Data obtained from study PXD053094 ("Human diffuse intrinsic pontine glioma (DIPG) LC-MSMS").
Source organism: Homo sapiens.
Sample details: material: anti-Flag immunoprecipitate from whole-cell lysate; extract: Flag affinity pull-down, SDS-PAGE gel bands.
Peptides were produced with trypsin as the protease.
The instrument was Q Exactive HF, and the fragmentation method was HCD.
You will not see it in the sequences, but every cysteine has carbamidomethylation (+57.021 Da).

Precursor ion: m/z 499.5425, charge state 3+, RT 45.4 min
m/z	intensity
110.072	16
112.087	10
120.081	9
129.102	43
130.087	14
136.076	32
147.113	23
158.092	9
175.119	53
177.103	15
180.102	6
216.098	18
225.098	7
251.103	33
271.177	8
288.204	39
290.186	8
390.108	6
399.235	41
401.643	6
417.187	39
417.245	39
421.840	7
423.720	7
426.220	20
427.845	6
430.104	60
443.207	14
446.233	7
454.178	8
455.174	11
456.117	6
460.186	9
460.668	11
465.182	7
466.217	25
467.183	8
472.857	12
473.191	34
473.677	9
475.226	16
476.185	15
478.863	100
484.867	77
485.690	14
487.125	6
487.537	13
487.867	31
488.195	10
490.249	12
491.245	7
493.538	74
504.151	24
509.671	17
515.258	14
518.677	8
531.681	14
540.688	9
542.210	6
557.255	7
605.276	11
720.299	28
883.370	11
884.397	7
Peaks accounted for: 493.538 (parent-H2O+++), 175.119 (y1), 399.235 (y3-H2O), 417.245 (y3), 288.204 (y2), 136.076 (imm Y), 426.220 (y6++), 216.098 (b2), 531.681 (b8-H2O++), 112.087 (imm R-NH3), 158.092 (y1-NH3), 540.688 (b8++), 271.177 (y2-NH3), 401.643 (b6++), 427.845 (y9+++)
Ranked matches:
  TNYNDRYDEIR, carrying a calcium ion in place of two protons (+37.947 Da) at an undetermined site: 90%
Source protein: Large ribosomal subunit protein eL8 (RPL7A, P62424); Location: 224-234; Protein's organism: Homo sapiens